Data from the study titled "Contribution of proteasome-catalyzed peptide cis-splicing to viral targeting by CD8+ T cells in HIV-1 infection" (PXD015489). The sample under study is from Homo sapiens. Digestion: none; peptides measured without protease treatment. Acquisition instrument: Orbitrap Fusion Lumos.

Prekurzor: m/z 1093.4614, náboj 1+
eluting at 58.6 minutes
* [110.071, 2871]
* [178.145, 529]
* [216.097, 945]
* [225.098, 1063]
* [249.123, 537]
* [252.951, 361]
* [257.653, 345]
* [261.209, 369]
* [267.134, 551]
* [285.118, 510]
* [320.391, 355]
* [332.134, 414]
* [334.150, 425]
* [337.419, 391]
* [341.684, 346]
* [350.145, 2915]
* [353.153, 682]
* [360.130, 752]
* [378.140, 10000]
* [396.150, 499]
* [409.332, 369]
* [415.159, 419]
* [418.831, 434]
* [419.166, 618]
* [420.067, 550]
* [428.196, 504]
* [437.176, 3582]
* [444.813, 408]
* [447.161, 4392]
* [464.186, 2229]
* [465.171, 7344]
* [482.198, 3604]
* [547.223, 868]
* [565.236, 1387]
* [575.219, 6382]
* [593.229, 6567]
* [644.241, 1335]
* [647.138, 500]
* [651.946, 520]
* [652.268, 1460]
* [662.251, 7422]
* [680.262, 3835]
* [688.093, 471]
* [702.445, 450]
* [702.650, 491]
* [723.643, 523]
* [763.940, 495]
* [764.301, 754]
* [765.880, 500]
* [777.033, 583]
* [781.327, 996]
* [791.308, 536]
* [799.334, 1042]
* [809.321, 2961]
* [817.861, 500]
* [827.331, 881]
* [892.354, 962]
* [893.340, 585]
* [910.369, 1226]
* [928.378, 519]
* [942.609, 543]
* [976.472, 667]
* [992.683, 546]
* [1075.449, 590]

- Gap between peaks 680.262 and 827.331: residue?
  They sit 147.069 apart, and that matches phenylalanine (F) (residue mass 147.068).

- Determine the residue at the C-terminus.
  Phenylalanine, written F.

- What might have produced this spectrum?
  #1 [Gln->pyro-Glu]-QEHSQSFTF (99%)

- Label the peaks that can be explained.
  110.071  imm. H
216.097  int SQ
225.098  int HS
249.123  y2-H2O
267.134  y2
350.145  a3
353.153  int HSQ
378.140  b3
437.176  a4
447.161  b4-H2O
465.171  b4
482.198  int EHSQ
565.236  a5
575.219  b5-H2O
593.229  b5
652.268  a6
662.251  b6-H2O
680.262  b6
799.334  a7
809.321  b7-H2O
827.331  b7
910.369  b8-H2O
928.378  b8
1075.449  p-H2O